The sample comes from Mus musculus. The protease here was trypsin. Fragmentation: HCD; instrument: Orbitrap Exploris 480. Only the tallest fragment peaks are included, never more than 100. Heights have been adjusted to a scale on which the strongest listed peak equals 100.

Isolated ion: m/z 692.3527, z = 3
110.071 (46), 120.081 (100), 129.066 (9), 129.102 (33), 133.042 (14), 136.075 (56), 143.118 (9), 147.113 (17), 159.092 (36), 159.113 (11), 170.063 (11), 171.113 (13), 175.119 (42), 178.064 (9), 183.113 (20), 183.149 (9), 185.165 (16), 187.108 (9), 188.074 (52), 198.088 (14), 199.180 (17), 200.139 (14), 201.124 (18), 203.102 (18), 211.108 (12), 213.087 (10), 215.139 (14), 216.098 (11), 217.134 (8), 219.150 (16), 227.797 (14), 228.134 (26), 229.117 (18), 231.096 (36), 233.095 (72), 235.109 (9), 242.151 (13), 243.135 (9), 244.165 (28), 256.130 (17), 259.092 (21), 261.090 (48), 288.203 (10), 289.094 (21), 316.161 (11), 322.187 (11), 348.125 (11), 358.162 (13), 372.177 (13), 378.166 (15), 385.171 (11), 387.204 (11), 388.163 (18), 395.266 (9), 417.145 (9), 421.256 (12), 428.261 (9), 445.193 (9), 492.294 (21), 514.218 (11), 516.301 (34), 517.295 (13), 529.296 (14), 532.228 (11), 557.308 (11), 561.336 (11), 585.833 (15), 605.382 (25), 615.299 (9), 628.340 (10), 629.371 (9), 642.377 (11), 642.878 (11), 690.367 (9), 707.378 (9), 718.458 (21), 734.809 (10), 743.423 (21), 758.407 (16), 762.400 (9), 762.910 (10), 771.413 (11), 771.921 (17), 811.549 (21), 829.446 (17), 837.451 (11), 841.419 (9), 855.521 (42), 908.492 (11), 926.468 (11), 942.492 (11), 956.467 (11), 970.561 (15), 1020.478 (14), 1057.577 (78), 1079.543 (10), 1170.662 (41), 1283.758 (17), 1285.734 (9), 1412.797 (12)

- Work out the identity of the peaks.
  175.119: y1, 322.187: y2, 421.256: y3, 492.294: y4, 605.382: y5, 718.458: y6, 855.521: y7, 428.261: y7++, 970.561: y8, 1057.577: y9, 529.296: y9++, 1170.662: y10, 585.833: y10++, 1283.758: y11, 642.377: y11++, 1412.797: y12, 771.413: y13++, 261.090: b2, 348.125: b3, 762.400: y13-H2O++, 762.910: y13-NH3++, 417.145: b4-H2O, 233.095: a2, 358.162: int(VEE), 372.177: int(EEL), 445.193: int(SVEE), 110.071: Imm-H, 120.081: Imm-F, 642.878: y11++ M+1, 771.921: y13++ M+1

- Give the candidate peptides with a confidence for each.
  MESSVEELISDHLLAVFR
Confidence: confident

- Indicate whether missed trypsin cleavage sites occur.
  The peptide contains none.

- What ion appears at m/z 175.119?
  m/z 175.119 represents y1, namely the last residue (R), charge 1+.